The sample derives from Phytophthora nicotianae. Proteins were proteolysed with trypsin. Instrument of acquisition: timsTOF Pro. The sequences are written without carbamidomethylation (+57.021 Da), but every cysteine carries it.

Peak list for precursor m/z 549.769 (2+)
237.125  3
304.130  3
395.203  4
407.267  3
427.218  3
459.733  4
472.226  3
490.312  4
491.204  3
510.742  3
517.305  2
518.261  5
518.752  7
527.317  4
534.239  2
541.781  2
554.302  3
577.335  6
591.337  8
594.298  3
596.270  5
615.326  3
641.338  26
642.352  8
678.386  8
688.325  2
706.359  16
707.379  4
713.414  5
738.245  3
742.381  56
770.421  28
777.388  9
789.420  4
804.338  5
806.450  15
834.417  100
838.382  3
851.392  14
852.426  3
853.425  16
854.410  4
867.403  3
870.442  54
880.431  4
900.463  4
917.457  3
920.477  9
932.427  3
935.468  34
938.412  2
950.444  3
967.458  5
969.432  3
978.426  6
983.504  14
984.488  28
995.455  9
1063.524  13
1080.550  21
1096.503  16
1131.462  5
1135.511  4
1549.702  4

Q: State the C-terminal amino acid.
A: Residue: arginine (R).

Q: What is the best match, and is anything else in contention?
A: YTGADVM(ox)LGR
Match confidence: 99%

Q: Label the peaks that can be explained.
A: 591.337 y5, 706.359 y6, 777.388 y7, 834.417 y8, 935.468 y9, 867.403 b8, 770.421 y8-CH4SO, 917.457 y9-H2O, 459.733 y9-NH3++, 304.130 b3-H2O, 237.125 a2
Looks chimeric with: LNQTSM(ox)FIK, charge 2, m/z 549.29; its peaks: 407.267 y3, 554.302 y4, 641.338 y5, 742.381 y6, 838.382 b7, 870.442 y7, 984.488 y8